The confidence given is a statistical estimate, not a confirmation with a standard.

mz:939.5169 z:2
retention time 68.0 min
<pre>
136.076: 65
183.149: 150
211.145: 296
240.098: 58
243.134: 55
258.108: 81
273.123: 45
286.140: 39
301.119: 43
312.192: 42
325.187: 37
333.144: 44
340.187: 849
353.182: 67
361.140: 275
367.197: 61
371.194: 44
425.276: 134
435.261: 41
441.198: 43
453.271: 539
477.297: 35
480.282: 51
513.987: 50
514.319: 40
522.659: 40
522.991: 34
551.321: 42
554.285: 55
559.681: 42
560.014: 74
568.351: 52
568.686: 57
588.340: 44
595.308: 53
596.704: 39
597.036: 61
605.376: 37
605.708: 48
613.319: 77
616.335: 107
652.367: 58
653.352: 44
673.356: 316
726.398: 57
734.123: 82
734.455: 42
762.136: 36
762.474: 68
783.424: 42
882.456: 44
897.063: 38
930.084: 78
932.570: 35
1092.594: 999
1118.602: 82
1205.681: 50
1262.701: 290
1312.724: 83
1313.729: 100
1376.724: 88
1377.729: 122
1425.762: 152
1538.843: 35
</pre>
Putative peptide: (+26.02)-LAELYGIPLTETAIGYK (90%)
Calculated mass: 1877.0186 Da | Intensity explained: 64% | Backbone bonds with an ion: 11 of 16 | Organism: Synechocystis sp. | Measured neutral mass: 1877.019 Da | Stretches of unproven order: L1-A2, P8-L9, T10-E11, G15-K17
Ions assigned:
mz,ion
1092.594,y10
340.187,b3
453.271,b4
673.356,b6
211.145,b2
1262.701,y12
1425.762,y13
183.149,a2
425.276,a4
616.335,b5
613.319,internal PLTETA
136.076,imm. Y
367.197,y3
652.367,y6
243.134,internal EL
480.282,y4
1205.681,y11
588.340,a5
882.456,y8
312.192,a3
551.321,y5
435.261,b4-H2O
1538.843,y14

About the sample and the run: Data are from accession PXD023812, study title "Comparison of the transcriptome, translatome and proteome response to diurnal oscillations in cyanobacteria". Species of origin: Synechocystis sp. PCC 6803 substr. GT-I. Sample details: strain: PCC 6803 substrain GT-I; material: cells; medium: BG-11; setting: turbidostat photobioreactor, artificial day-night light regime, 7% CO2. Enzyme used for proteolysis: trypsin. Fragmentation by HCD; spectra measured on Q Exactive HF.